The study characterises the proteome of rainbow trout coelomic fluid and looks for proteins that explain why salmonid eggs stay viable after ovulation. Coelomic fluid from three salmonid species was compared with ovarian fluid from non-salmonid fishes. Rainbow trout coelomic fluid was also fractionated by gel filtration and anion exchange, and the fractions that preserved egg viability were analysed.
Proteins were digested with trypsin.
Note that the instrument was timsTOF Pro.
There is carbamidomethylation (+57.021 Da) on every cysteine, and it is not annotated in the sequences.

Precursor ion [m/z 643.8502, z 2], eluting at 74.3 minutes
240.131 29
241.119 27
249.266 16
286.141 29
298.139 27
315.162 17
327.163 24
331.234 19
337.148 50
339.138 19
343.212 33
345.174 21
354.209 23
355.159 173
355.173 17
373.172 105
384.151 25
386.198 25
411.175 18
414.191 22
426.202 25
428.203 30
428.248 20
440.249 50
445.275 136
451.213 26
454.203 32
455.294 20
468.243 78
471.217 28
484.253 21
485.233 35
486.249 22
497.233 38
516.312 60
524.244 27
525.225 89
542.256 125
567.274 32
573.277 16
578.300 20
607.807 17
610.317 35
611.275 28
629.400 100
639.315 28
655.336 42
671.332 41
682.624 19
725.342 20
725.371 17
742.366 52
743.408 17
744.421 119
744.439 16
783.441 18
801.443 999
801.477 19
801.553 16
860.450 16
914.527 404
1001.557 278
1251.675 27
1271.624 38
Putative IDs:
1. GDLSIGDLANAIK [99%]
Molecular formula: C55H95N15O20
Theoretical neutral mass: 1285.6878 Da
Mass error: -1.5 ppm
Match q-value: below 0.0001
Neutral mass: 1285.686 Da
Peaks accounted for: y3 (331.234), y4 (445.275), y5 (516.312), y6 (629.400), y7 (744.421), y8 (801.443), y9 (914.527), y10 (1001.557), b3 (286.141), b4 (373.172), b5 (486.249), y4-NH3 (428.248), y8-H2O (783.441), b4-H2O (355.159), b5-H2O (468.243), a4 (345.174)